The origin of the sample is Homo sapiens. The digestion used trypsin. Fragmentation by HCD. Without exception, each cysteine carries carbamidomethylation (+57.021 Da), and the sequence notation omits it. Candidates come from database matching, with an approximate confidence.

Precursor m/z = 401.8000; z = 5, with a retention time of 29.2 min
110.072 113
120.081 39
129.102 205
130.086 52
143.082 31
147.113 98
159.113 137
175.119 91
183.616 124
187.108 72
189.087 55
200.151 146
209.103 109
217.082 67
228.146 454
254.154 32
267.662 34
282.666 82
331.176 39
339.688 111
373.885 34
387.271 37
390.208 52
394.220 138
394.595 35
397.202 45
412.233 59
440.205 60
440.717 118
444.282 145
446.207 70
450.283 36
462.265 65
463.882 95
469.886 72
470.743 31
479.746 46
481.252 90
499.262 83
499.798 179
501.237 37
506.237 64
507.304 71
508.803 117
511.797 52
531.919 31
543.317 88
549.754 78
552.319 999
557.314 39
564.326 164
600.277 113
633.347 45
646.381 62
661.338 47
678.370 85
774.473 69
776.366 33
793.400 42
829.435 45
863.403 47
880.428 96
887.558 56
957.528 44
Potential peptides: {"RAPSSVAHTSMSDNGGFKR": "99%"}
Elemental formula: C82H133N29O28S
Calculated monoisotopic mass: 2003.9596 Da
Precursor error: +2.0 ppm
Matched intensity: 50%
Bond coverage: 15 of 18
Protein: U5 small nuclear ribonucleoprotein TSSC4 (TSSC4, Q9Y5U2)
Precursor neutral mass: 2003.964 Da
Order not fixed by the main ion series: R1-A2, P3-S4, F17-K18
Peak annotations:
immonium H	110.072
immonium F	120.081
internal-SV-CO	159.113
y1+	175.119
internal-SV	187.108
internal-TS	189.087
a2+	200.151
internal-AH	209.103
b2+	228.146
y4++	254.154
y5++	282.666
y6-NH3++	331.176
y6++	339.688
b4-H2O+	394.220
y7++	397.202
b4+	412.233
y8++	440.717
y12+++	446.207
y3+	450.283
y13+++	469.886
b5-H2O+	481.252
b5+	499.262
y9++	506.237
y4+	507.304
y15+++	531.919
y10++	549.754
y5+	564.326
y11++	600.277
y6-NH3+	661.338
y6+	678.370
y7-NH3+	776.366
y7+	793.400
y8-NH3+	863.403
y8+	880.428